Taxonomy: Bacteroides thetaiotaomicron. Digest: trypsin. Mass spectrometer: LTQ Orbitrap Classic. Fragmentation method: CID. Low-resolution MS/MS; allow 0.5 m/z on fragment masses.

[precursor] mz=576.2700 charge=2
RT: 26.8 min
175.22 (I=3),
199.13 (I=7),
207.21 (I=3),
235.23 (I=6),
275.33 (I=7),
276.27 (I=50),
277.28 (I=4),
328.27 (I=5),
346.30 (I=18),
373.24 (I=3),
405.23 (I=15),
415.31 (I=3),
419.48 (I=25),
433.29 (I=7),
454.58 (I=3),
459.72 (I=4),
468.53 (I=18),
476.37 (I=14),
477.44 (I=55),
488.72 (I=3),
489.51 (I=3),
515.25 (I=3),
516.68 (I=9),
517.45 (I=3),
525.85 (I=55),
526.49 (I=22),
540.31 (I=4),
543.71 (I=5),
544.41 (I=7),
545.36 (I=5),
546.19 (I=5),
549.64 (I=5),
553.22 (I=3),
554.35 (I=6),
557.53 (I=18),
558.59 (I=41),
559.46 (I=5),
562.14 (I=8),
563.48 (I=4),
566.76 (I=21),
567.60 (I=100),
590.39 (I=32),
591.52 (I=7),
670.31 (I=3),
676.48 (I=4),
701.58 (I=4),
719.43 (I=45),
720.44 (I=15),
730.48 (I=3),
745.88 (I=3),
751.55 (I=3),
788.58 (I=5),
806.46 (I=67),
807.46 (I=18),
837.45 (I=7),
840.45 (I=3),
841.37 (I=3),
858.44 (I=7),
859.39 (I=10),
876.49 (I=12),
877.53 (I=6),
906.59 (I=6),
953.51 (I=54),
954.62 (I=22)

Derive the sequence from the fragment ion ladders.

The precursor at m/z 576.2700, charge 2+, has a neutral mass of 1150.525 Da.

y series from the C-terminal end, starting value H2O + H+ (19.018):
y1 175.22: +156.20 = R
y2 276.27: +101.05 = T
y3 405.23: +128.96 = E
y4 476.37: +71.14 = A
y5 590.39: +114.02 = N
y6 719.43: +129.04 = E
y7 806.46: +87.03 = S
y8 953.51: +147.05 = F
Delta (MH+ - last y): 198.02 = a gap that may be P + T, or V + V (this step gives no order)

b ladder, starting at 1.007 for a proton, read from the N-terminus:
b2 199.13: +198.12 = a gap that may be P + T, or V + V (this step gives no order)
b3 346.30: +147.17 = F
b4 433.29: +86.99 = S
b6 676.48: +243.19 = a gap that may be D + K/Q, or E + N, or G + W, or R + S (this step gives no order)
b8 876.49: +200.01 = a gap that may be A + E, or C + P, or L/I + S, or T + V (this step gives no order)
Gap from the last b ion to MH+ - H2O: 257.03 = a gap that may be A + W, or E + K/Q, or R + T (this step gives no order)

These steps get as far as [gap 198.12]FSENAETR, leaving the gaps open.

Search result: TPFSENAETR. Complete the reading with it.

TP accounts for the 198.12 gap (calc. 198.100).
Whole peptide: calculated 1150.525 Da, measured 1150.525.

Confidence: firm, 99%
Fragment ions: {"y1": 175.22, "b2": 199.13, "y2": 276.27, "b3-H2O": 328.27, "b3": 346.30, "y3": 405.23, "b4-H2O": 415.31, "b4": 433.29, "y8-H2O++": 468.53, "y4": 476.37, "y8++": 477.44, "y9++": 525.85, "b5-H2O": 544.41, "prec-H2O++": 567.60, "y5": 590.39, "y5 isotope": 591.52, "b6": 676.48, "y6": 719.43, "y6 isotope": 720.44, "b7-NH3": 730.48, "y7": 806.46, "y7 isotope": 807.46, "b8-H2O": 858.44, "b8-NH3": 859.39, "b8": 876.49, "b8 isotope": 877.53, "y8": 953.51, "y8 isotope": 954.62}